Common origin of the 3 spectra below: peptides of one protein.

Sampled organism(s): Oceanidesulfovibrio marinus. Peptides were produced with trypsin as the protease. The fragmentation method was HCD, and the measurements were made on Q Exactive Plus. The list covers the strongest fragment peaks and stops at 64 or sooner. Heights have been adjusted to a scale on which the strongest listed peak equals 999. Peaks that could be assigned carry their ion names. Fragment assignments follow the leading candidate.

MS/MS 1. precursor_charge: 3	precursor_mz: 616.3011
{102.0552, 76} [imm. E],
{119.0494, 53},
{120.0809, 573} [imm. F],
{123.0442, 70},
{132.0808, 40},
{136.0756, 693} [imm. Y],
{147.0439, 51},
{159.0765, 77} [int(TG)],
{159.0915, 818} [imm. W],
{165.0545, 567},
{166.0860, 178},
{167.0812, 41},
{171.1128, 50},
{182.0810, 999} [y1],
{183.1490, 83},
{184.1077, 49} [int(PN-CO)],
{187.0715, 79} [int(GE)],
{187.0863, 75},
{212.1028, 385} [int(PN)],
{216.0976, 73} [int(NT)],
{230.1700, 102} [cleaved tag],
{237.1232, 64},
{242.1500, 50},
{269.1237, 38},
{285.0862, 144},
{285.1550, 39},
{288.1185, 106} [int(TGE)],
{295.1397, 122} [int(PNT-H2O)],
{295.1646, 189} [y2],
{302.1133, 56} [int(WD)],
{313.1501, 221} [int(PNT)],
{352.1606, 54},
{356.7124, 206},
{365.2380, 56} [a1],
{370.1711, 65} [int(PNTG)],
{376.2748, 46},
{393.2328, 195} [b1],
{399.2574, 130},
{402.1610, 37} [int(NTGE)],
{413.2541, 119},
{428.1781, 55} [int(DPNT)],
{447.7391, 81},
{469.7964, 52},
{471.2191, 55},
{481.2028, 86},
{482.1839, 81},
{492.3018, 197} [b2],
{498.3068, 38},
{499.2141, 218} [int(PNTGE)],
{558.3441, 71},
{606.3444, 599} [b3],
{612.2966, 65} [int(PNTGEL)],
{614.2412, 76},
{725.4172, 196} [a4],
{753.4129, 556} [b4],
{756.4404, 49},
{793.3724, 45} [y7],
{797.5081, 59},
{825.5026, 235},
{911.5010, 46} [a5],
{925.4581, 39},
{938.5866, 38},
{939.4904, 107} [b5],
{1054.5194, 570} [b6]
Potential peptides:
- [+229.1629]-YVNFWDPNTGELY, near certain

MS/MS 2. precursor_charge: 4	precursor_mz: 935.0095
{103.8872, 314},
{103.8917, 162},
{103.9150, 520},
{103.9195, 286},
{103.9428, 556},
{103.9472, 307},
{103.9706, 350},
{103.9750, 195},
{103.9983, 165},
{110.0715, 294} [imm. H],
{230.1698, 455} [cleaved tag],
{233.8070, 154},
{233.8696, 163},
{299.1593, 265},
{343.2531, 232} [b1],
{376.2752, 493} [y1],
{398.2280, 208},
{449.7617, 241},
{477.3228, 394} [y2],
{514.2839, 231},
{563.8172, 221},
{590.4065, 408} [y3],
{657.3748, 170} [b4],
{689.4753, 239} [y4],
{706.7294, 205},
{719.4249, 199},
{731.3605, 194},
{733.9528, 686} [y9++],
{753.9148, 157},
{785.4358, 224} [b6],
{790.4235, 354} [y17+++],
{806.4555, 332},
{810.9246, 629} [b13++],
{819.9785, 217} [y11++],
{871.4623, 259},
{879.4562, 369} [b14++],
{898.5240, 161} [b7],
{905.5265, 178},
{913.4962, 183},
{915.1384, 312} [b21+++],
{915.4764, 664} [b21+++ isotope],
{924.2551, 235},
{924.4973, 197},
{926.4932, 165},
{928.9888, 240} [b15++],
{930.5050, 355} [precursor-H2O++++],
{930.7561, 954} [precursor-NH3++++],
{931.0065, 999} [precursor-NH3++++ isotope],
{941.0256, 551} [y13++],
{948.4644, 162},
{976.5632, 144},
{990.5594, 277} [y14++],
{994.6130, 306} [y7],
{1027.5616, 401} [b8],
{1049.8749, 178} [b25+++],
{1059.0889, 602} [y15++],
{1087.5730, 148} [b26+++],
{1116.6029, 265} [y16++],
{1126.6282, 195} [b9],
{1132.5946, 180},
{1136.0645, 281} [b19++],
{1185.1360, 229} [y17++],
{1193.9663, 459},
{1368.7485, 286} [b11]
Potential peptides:
- [+229.1629]-LANEAGIEVIEHDHVNQGDK[+229.1629]DFSAVLTK[+229.1629], near certain

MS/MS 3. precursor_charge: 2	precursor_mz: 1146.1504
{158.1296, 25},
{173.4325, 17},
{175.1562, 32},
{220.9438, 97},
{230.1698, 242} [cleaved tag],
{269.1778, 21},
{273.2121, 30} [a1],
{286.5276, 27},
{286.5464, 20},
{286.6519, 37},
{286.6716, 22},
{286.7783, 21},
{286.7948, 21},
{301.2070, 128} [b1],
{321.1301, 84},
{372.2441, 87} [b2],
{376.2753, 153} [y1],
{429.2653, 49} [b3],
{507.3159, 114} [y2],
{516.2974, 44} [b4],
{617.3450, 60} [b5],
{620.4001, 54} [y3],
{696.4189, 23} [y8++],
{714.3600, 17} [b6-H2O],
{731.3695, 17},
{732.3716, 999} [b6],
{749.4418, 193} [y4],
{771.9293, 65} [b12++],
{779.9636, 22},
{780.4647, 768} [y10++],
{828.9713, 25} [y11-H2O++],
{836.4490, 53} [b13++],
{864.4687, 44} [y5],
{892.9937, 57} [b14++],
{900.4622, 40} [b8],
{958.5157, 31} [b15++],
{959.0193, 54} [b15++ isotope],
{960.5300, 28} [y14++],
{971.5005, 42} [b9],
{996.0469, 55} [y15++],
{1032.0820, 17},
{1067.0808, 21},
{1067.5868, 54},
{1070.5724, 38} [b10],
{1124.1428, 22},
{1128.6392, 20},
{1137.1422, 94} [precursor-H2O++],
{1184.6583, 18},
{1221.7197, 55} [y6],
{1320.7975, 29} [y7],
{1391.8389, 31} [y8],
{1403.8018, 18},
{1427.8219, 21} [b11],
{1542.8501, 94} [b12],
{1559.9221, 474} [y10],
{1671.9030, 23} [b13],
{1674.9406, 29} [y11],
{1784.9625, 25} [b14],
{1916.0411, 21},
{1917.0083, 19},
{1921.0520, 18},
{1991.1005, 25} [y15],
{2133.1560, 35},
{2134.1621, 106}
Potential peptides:
- [+229.1629]-AAGSTDPAAVK[+229.1629]DEIMK[+229.1629], near certain

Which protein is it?
Branched-chain amino acid ABC transporter substrate-binding protein (DQK91_04950, A0A6P1ZNW6).

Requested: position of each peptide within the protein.
LANEAGIEVIEHDHVNQGDKDFSAVLTK (187-214), AAGSTDPAAVKDEIMK (318-333), YVNFWDPNTGELY (365-377).

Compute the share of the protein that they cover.
Coverage = 57/377 residues = 15%.